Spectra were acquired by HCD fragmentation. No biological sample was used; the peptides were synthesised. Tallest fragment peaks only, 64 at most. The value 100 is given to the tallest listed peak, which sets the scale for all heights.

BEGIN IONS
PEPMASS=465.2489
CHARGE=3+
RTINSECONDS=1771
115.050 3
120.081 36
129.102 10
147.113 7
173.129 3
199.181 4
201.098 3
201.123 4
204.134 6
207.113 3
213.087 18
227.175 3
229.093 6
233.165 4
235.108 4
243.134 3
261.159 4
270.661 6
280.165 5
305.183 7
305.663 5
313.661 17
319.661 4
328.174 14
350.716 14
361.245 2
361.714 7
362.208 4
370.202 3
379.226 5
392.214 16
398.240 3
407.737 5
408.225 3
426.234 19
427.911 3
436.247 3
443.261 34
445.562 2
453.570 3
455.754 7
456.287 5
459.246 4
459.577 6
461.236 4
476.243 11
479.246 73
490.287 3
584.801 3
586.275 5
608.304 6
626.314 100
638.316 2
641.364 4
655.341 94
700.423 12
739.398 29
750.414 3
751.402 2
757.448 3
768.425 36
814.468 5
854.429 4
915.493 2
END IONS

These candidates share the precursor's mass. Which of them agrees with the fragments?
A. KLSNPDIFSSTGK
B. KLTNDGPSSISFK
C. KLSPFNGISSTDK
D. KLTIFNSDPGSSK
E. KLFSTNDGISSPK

KLSNPDIFSSTGK, candidate A. In terms of matched b and y ions, the counts are 17 for A, 1 for B, 1 for C, 1 for D and 1 for E.

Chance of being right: 99%
Peak assignments: 147.113 -> y1 +K, 204.134 -> y2 +G, 305.183 -> y3 +T, 392.214 -> y4 +S, 479.246 -> y5 +S, 626.314 -> y6 +F, 313.661 -> y6^2+, 739.398 -> y7 +I, 370.202 -> y7^2+, 854.429 -> y8 +D, 476.243 -> y9^2+ +P, 443.261 -> b4, 270.661 -> b5^2+ +P, 655.341 -> b6 +D, 328.174 -> b6^2+, 768.425 -> b7 +I, 915.493 -> b8 +F, 129.102 -> y1-H2O, 461.236 -> y5-H2O, 608.304 -> y6-H2O, 426.234 -> b4-NH3, 638.316 -> b6-NH3, 319.661 -> b6-NH3^2+, 750.414 -> b7-H2O, 751.402 -> b7-NH3, 459.246 -> parent-H2O^3+, 459.577 -> parent-NH3^3+, 173.129 -> LS-CO internal, 201.123 -> LS internal, 207.113 -> FS-CO internal, 213.087 -> PD internal, 233.165 -> IF-CO internal, 235.108 -> FS internal, 261.159 -> IF internal, 120.081 -> F immonium